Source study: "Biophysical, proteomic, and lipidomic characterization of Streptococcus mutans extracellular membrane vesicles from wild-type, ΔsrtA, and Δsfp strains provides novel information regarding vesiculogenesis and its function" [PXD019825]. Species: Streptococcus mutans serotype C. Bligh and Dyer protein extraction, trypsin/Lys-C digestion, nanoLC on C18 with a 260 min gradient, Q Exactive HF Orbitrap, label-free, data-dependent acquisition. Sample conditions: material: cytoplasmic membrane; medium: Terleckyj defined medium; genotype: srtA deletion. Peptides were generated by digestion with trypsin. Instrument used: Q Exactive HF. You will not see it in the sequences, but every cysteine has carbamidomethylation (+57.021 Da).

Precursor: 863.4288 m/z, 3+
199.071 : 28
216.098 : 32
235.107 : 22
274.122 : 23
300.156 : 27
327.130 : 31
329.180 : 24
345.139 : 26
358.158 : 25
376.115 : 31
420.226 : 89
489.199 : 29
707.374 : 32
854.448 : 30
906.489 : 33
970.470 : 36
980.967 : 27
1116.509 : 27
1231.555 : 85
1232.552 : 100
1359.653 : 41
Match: GIESQLIEDMLKDFDFSSICIK
Match confidence: high, 90%
Elemental formula: C114H182N26O38S2
Calculated monoisotopic mass: 2587.2550 Da
Mass error: +3.7 ppm
Matched intensity: 88%
Bonds covered: 8 of 21
From protein: Regulatory protein RecX (recX, Q8DSK2)
Observed mass: 2587.265 Da
Residues whose order the peaks leave open: G1-E3, S4-L6, I7-M10, D13-D15, S17-I19, C20-K22
Ion assignments: 216.098 [internal SQ]; 235.107 [internal FS]; 274.122 [internal IC]; 300.156 [b3]; 327.130 [internal ESQ-H2O]; 329.180 [internal SQL]; 345.139 [internal ESQ]; 358.158 [internal IED]; 376.115 [internal EDM]; 420.226 [y3]; 489.199 [internal IEDM]; 707.374 [y6]; 854.448 [y7]; 980.967 [y16++]; 1116.509 [b10]; 1231.555 [y10]; 1232.552 [y10 isotope]; 1359.653 [y11]